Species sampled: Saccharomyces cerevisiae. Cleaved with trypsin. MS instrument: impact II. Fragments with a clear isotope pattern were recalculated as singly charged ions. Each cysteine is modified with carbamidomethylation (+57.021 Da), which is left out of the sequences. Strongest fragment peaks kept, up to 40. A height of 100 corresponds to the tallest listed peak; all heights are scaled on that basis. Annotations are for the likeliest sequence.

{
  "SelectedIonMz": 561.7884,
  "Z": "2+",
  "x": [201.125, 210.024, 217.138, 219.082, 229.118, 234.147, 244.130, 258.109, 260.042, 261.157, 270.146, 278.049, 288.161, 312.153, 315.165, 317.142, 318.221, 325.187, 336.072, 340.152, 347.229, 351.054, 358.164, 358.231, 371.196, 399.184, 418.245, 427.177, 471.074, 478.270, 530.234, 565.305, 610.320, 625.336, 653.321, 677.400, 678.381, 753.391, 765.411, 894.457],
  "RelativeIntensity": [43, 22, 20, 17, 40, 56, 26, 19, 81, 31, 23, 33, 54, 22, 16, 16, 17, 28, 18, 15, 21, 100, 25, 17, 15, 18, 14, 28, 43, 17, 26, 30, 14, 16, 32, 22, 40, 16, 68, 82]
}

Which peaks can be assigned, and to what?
{"201.13": "a(2)", "229.12": "b(2)", "234.15": "y(2)", "340.15": "b(3)-H2O", "347.23": "y(3)", "358.16": "b(3)", "427.18": "b(4)-H2O", "478.27": "y(4)", "565.31": "y(5)", "678.38": "y(6)", "765.41": "y(7)", "894.46": "y(8)"}

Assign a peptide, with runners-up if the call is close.
DLESLSMISK (prob. 0.99)

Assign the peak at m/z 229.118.
m/z 229.118 is labelled b(2), which refers to the first 2 residues (DL), charge 1+.

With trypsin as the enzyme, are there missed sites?
No, none.